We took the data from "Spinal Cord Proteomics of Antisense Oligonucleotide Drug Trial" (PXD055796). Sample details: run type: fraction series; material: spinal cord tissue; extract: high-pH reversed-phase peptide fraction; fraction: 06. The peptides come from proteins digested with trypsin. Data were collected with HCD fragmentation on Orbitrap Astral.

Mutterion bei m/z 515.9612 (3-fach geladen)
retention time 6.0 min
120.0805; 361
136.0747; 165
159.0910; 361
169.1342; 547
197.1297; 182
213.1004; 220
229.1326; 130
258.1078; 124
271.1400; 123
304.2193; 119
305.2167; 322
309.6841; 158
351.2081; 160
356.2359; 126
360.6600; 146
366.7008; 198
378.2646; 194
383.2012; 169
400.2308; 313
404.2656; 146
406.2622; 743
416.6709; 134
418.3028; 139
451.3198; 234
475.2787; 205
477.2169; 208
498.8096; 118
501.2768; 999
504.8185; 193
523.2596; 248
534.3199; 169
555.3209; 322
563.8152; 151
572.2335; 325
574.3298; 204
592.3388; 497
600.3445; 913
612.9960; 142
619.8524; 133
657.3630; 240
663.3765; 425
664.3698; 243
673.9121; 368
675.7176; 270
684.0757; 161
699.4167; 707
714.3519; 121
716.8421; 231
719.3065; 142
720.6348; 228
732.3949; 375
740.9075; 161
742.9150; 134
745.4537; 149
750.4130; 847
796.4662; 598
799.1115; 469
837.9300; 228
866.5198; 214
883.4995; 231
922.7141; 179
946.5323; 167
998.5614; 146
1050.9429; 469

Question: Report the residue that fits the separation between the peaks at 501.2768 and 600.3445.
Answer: The difference is 99.0677, which corresponds to valine (V), residue mass 99.0684.

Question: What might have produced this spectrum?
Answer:
- [+304.2071]-TWASPVVTPGAR (confident)

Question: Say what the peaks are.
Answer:
159.0910	imm. W
169.1342	int PV-CO
197.1297	int PV
229.1326	y2-NH3
305.2167	tag ion
378.2646	a1
383.2012	y4-NH3
400.2308	y4
406.2622	b1
501.2768	y5
574.3298	b2-H2O
592.3388	b2
600.3445	y6
663.3765	b3
699.4167	y7
732.3949	b4-H2O
750.4130	b4
796.4662	y8
883.4995	y9
946.5323	b6

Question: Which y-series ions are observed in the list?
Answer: y4, y5, y6, y7, y8 and y9.

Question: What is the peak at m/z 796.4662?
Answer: The peak at m/z 796.4662 is y8: the last 8 residues (PVVTPGAR), charge 1+.